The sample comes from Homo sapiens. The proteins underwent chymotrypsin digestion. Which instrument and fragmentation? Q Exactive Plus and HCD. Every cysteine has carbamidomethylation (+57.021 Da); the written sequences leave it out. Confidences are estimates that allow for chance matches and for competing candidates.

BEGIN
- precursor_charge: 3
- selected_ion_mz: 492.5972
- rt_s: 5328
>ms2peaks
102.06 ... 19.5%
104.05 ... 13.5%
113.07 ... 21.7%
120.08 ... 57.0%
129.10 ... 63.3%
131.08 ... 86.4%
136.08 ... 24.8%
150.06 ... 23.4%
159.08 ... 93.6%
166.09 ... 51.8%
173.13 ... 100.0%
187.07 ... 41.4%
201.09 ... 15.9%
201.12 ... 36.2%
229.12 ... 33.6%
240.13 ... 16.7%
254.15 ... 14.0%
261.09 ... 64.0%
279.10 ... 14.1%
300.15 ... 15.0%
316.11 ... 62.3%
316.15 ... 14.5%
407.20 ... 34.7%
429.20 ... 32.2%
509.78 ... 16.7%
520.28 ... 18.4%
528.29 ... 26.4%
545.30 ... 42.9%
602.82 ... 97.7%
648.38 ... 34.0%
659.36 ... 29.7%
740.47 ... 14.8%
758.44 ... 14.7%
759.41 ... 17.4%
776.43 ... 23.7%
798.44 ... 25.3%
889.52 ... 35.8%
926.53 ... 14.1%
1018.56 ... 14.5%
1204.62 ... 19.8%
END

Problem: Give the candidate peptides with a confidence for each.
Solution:
1. ASIDAELQKLKEM, confident

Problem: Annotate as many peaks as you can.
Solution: 102.06: immonium E; 104.05: immonium M; 131.08: a2; 150.06: y1; 159.08: b2; 173.13: internal SI-CO; 187.07: internal DA; 201.09: internal AE; 201.12: internal SI; 229.12: internal ID; 254.15: b3-H2O; 261.09: y2-H2O; 279.10: y2; 300.15: internal IDA; 316.11: internal DAE; 316.15: internal SID; 407.20: y3; 429.20: internal IDAE; 509.78: y8²⁺; 520.28: y4; 545.30: y9²⁺; 602.82: y10²⁺; 648.38: y5; 659.36: y11²⁺; 759.41: y6-NH3; 776.43: y6; 889.52: y7; 1018.56: y8; 1204.62: y10

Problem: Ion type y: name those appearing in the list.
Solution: y1, y2, y3, y4, y5, y6, y7, y8, y9, y10 and y11.